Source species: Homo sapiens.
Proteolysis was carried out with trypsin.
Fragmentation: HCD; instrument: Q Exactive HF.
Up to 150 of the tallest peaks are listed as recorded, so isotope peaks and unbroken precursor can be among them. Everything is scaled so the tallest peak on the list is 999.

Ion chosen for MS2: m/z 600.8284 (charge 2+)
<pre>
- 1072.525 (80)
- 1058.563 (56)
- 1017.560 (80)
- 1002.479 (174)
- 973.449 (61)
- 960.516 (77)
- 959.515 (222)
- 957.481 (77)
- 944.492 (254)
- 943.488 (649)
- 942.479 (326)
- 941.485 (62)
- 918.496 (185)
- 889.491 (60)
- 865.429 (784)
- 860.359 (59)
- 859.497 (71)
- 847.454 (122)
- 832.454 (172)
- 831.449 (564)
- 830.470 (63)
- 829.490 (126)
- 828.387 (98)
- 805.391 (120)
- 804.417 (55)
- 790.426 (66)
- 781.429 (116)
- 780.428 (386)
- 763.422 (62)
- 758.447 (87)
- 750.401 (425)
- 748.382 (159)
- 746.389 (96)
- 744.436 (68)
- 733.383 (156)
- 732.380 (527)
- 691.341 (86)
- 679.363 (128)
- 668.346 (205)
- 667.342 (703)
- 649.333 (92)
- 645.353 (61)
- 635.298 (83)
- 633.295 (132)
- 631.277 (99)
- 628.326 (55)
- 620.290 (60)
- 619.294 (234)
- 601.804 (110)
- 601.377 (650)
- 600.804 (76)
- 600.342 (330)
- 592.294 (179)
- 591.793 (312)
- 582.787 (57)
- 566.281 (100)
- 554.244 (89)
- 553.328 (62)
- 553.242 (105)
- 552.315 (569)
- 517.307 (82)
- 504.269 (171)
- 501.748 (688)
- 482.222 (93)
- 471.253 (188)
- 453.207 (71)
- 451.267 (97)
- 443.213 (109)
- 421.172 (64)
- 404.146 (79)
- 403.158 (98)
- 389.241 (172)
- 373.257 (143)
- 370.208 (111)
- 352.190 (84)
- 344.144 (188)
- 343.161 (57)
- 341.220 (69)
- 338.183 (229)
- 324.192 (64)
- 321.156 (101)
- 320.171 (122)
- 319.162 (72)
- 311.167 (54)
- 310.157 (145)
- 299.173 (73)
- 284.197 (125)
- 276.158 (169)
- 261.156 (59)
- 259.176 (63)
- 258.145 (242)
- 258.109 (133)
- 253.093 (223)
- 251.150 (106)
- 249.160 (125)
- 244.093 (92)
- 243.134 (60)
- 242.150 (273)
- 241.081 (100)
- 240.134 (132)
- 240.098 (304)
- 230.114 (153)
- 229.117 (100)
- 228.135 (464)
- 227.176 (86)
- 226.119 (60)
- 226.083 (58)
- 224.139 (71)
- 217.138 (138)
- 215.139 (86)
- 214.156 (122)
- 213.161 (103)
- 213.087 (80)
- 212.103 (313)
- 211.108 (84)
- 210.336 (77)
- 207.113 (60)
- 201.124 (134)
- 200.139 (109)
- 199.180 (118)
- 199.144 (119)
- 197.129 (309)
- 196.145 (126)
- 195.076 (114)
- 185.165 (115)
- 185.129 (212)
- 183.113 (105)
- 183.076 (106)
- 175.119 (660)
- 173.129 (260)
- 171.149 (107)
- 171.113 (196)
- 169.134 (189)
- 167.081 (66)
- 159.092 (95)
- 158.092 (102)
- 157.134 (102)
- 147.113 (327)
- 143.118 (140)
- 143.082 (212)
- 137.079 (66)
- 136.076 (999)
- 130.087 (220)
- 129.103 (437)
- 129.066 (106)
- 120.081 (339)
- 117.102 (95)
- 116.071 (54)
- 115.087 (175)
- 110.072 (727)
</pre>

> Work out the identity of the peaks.
147.113 y1 +K, 276.158 y2 +E, 389.241 y3 +I, 504.269 y4 +D, 619.294 y5 +D, 732.380 y6 +L, 831.449 y7 +V, 959.515 y8 +Q, 143.082 b2 +AA, 242.150 b3 +V, 370.208 b4 +Q, 129.103 y1-H2O, 130.087 y1-NH3, 258.145 y2-H2O, 942.479 y8-NH3, 471.253 y8-H2O^2, 224.139 b3-H2O, 451.267 b5-H2O, 115.087 a2, 214.156 a3, 299.173 internal AVQ, 341.220 internal QVL, 344.144 internal LDD, 443.213 internal VLDD, 733.383 y6+i, 832.454 y7+i, 960.516 y8+i

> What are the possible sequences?
AAVQVLDDIEK
Confidence: 99%
Apparently also in the isolation window: QEYLDTLYR (2+, m/z 600.80): 175.119 y1, 258.109 b2, 338.183 y2, 421.172 b3, 552.315 y4, 667.342 y5, 780.428 y6, 943.488 y7